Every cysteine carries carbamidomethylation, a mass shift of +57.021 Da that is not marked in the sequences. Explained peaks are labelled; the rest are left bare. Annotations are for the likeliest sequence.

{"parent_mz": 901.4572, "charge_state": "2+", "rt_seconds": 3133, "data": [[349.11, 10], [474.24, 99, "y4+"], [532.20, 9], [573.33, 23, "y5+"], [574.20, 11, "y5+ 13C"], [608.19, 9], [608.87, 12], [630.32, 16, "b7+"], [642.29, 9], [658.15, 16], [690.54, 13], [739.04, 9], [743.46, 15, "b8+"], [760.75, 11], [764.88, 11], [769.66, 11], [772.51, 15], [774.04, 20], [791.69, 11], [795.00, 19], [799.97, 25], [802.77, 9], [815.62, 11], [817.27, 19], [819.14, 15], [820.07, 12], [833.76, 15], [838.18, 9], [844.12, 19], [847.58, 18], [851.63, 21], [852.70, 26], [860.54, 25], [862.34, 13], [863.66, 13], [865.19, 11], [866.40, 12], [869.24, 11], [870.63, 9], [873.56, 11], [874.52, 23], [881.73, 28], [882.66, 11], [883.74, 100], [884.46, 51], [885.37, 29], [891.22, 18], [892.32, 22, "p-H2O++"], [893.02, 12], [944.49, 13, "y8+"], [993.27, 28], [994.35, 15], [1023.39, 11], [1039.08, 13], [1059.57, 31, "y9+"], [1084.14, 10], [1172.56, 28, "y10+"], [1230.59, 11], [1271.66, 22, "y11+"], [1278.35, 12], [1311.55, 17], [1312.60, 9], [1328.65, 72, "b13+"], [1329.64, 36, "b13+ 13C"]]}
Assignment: GGPVGYVIDENQVPTTR (prob. 0.99)
Molecular formula: C78H124N22O27
Intensity explained: 30%
Cleavages seen: 6 of 16
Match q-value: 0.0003
Order taken from the database: G1-Y6, E10-Q12, P14-R17

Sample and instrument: enzyme=trypsin. Spectra were acquired by CID fragmentation. Fragment m/z values are accurate only to about 0.5.